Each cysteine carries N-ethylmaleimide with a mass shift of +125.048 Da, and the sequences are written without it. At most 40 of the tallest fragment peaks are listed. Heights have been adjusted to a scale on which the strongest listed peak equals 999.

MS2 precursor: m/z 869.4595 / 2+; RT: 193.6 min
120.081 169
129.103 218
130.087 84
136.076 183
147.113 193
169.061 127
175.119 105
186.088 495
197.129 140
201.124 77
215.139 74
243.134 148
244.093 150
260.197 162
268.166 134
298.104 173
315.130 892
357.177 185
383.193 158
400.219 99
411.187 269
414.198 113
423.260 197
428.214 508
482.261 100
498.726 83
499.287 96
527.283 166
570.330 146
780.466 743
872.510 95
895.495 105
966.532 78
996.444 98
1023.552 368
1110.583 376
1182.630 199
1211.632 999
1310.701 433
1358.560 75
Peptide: ANELVTSGADPLFYLK (prob. 99%)
PTMs: none | Chemical formula: C80H124N18O25 | Matched intensity: 86% | Bonds covered: 13 of 15 | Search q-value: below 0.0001 | Protein match: DNA-directed RNA polymerase III subunit RPC2 (Polr3B, P25167) | Position in protein: 69-84 | Species: Drosophila melanogaster | Neutral mass: 1736.904 Da | Stretches of unproven order: A1-N2, P11-L12
Annotated peaks: 120.081 = imm F; 129.103 = y1-18; 130.087 = y1-17; 136.076 = imm Y; 147.113 = y1; 169.061 = b2-17; 186.088 = b2; 201.124 = VT internal; 215.139 = EL-28 internal; 243.134 = EL internal; 244.093 = NE internal; 260.197 = y2; 298.104 = b3-17; 315.130 = b3; 357.177 = NEL internal; 400.219 = a4; 411.187 = b4-17; 423.260 = y3; 428.214 = b4; 499.287 = a5; 527.283 = b5; 570.330 = y4; 780.466 = y6; 895.495 = y7; 966.532 = y8; 1023.552 = y9; 1110.583 = y10; 1211.632 = y11; 1310.701 = y12

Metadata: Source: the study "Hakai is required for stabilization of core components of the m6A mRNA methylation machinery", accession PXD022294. Sample from Drosophila melanogaster. Sample conditions: strain: S2R+; material: cells; genotype: control knockdown (lacZ dsRNA). The proteins were cleaved with trypsin. Peptides were fragmented with HCD and the spectra were recorded on Q Exactive Plus.